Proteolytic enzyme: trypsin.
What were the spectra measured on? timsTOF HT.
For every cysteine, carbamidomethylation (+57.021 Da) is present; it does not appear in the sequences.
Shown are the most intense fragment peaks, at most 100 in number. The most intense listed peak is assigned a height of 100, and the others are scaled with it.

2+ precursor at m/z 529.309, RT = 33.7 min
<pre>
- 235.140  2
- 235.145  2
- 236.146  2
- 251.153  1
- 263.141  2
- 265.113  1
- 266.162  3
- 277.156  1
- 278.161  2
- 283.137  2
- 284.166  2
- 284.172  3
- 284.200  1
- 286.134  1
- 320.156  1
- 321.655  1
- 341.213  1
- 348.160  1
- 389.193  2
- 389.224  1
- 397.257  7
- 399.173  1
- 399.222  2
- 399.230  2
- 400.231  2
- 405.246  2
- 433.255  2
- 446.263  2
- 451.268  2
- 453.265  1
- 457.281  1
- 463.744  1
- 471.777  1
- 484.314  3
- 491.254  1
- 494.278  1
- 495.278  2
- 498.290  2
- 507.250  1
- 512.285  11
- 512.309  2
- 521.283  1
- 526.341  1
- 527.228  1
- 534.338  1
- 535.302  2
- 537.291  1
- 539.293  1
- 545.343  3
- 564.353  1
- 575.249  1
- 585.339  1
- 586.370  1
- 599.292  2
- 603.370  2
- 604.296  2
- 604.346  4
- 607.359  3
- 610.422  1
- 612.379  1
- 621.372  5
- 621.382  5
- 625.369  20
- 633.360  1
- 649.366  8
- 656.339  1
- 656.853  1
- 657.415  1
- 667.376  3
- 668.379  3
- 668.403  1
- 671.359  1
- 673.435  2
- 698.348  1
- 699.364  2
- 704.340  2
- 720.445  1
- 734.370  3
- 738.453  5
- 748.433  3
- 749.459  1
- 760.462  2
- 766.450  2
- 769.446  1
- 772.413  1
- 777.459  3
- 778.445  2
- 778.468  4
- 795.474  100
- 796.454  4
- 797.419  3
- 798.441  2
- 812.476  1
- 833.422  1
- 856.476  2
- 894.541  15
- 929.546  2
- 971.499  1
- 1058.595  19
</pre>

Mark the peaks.
ion	m/z
y2	284.172
y3	397.257
y4	512.285
y5	625.369
y6	738.453
y7	795.474
y8	894.541
b2	263.141
b3	320.156
y2-H2O	266.162
y4-H2O	494.278
y5-H2O	607.359
y6-H2O	720.445
y7-H2O	777.459
y7-NH3	778.445
a2	235.145
int(GII)	284.200
int(GIID)	399.222

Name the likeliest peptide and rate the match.
YVGIIDLHK
Assignment confidence: confident

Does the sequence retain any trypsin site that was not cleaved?
None were missed.

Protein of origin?
KpsF/GutQ family sugar-phosphate isomerase (D1631_11925, A0A3M7TGF0), residues 304 to 312 (not unique: other genes encoding it, 1).

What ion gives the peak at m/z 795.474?
The peak at m/z 795.474 is assigned to y7, which represents the last 7 residues (GIIDLHK), charge 1+.

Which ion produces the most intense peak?
Ion: y7. m/z: 795.474. Corresponds to the last 7 residues (GIIDLHK), charge 1+.